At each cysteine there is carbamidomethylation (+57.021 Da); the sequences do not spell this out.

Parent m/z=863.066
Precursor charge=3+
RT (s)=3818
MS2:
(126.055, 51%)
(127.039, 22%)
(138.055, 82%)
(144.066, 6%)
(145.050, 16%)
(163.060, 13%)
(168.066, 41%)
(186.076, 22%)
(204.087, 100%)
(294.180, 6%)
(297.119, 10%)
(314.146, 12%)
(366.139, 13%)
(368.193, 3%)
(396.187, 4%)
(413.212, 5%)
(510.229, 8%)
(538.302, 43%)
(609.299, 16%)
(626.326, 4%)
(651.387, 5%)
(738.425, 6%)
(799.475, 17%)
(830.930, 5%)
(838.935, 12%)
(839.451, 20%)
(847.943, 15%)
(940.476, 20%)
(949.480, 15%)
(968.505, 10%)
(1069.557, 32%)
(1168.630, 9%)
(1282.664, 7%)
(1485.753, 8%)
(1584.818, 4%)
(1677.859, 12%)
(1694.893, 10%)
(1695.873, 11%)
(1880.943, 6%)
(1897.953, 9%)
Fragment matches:
ion	m/z
HexNAc fragment	138.055
HexNAc fragment	144.066
HexNAc-2H2O	168.066
HexNAc-H2O	186.076
HexNAc	204.087
y2	294.180
b3-NH3	297.119
b3	314.146
HexHexNAc	366.139
b4-NH3	396.187
b4	413.212
b5-NH3	510.229
y4	538.302
b6-NH3	609.299
b6	626.326
y5	651.387
y6	738.425
y7	839.451
Y0++	847.943
Y1++	949.480
y8	968.505
y9	1069.557
y10	1168.630
y11	1282.664
Y0	1694.893
Y1	1897.953
Suggested sequence: QGQVN[Glycan:HexNAc2Hex3]VTETSLPFFK [0.90]
Theoretical neutral mass: 2586.1848 Da
Cleavages seen: 10 of 14
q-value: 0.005
From protein: glucan 1,4-alpha-glucosidase (AO090003000321, Q2ULP9)
Neutral mass: 2586.176 Da
Order taken from the database: Q1-Q3, P12-F13, F14-K15

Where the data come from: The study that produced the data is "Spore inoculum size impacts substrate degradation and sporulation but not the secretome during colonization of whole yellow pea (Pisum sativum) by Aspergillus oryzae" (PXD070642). Organisms in this study: Lathyrus oleraceus and Aspergillus oryzae RIB40. Protease used: trypsin. The data come from Orbitrap Exploris 480.